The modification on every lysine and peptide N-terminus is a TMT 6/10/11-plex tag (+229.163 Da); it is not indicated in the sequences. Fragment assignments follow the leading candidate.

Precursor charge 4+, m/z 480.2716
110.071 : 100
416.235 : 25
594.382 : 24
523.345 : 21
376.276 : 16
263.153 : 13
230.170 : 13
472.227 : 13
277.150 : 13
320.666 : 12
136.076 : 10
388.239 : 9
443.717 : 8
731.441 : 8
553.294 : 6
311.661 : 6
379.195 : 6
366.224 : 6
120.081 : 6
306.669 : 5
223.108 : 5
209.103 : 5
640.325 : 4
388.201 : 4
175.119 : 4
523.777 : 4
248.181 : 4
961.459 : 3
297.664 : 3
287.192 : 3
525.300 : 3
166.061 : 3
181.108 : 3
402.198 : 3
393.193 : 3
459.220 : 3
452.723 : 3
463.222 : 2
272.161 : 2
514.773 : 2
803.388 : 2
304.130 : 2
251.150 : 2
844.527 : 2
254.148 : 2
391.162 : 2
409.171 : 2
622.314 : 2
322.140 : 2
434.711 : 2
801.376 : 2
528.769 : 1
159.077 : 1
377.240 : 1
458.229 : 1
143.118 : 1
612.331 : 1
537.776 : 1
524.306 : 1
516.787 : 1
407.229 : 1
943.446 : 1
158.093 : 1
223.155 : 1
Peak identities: 376.276: y1, 523.345: y2, 594.382: y3, 731.441: y4, 366.224: y4++, 844.527: y5, 287.192: b1, 416.235: b2, 553.294: b3, 277.150: b3++, 640.325: b4, 320.666: b4++, 803.388: b5, 402.198: b5++, 452.723: b6++, 961.459: b7, 537.776: b8++, 622.314: b4-H2O, 311.661: b4-H2O++, 393.193: b5-H2O++, 443.717: b6-H2O++, 943.446: b7-H2O, 472.227: b7-H2O++, 528.769: b8-H2O++, 388.239: a2, 525.300: a3, 612.331: a4, 159.077: internal TG, 181.108: internal HA-CO, 209.103: internal HA, 223.155: internal IH-CO, 251.150: internal IH, 254.148: internal TGI-H2O, 272.161: internal TGI, 304.130: internal YTG-H2O, 322.140: internal YTG, 409.171: internal SYTG, 110.071: immonium H, 120.081: immonium F, 136.076: immonium Y, 230.170: cleaved tag
Suggested sequence: GEHSYTGIIHAFK
Assignment confidence: 99%
Calculated mass: 1917.0514 Da; Share of listed intensity explained: 83%; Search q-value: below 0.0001; Protein's organism: Homo sapiens; Neutral mass: 1917.057 Da; Stretches of unproven order: none

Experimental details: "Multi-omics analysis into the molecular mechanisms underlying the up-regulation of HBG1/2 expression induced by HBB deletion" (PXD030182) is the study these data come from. The sample is from Homo sapiens. The sample: strain: HUDEP2; material: cells; mixed conditions: wild type and HBB knockout. Cleaved with trypsin. Instrument: LTQ Orbitrap (fragmentation by HCD).